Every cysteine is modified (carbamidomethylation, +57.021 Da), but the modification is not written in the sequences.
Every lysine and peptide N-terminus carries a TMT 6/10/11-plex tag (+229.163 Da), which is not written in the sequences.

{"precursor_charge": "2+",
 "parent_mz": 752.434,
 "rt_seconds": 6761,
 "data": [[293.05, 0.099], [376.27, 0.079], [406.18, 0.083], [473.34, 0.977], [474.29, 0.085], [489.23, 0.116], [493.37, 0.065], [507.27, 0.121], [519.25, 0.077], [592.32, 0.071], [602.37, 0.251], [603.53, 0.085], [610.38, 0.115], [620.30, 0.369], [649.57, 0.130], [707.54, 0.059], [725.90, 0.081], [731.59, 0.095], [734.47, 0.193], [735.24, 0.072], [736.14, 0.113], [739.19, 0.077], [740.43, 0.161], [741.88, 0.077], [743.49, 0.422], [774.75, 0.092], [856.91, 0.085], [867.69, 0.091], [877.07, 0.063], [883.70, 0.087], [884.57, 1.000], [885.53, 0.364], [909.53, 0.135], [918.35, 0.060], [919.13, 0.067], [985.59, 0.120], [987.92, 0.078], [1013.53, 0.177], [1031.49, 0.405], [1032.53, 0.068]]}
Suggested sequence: YINYTFPK
Confidence: 60%
Other candidates: none of these (confidence 40%)
Neutral mass: 1502.853 Da
Fragment matches: 376.27 y1; 473.34 y2; 474.29 y2 isotope; 592.32 a3; 602.37 b3-H2O or y3-H2O; 620.30 y3 or b3; 743.49 precursor-H2O++; 884.57 y5; 885.53 y5 isotope; 1013.53 b6-H2O; 1031.49 b6; 1032.53 b6 isotope

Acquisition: Organism of origin: Homo sapiens. Protease for the digest: trypsin. The instrument in this experiment was Orbitrap Fusion; ions were fragmented by CID. MS2 resolution: low (0.5 m/z tolerance).